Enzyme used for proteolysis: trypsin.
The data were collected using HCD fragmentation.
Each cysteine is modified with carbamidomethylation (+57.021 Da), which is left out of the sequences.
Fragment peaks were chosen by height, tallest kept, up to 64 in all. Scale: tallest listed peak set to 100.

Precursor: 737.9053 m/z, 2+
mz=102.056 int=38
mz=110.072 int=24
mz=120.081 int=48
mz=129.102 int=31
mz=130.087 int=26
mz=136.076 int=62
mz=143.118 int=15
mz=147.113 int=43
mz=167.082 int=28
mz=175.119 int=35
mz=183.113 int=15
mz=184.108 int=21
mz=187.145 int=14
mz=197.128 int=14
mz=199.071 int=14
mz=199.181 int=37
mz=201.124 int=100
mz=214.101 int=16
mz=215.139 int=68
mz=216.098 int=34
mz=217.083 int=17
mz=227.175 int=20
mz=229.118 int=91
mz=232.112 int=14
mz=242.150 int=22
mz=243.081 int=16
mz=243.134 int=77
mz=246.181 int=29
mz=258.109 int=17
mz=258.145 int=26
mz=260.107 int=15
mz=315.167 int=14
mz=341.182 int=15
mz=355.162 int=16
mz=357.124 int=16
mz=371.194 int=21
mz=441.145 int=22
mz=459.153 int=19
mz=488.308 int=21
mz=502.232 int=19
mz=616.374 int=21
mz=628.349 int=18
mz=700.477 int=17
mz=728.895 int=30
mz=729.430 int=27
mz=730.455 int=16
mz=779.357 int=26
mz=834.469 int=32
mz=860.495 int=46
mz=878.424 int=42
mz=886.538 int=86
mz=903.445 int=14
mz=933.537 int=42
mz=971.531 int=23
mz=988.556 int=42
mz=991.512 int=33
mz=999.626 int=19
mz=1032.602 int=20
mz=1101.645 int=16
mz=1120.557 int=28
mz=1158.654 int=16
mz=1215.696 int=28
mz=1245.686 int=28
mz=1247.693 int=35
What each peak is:
- 175.119: y1+
- 700.477: y6+
- 886.538: y8+
- 999.626: y9+
- 1215.696: y11+
- 260.107: b2+
- 243.081: b2-NH3+
- 357.124: b3-H2O+
- 459.153: b4-NH3+
- 232.112: a2+
- 728.895: precursor-H2O++
- 102.056: E immonium
Call: QMDTLGEVVTLIR (0.90)
Molecular formula: C63H111N17O21S; Theoretical neutral mass: 1473.7861 Da; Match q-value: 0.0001; Observed mass: 1473.796 Da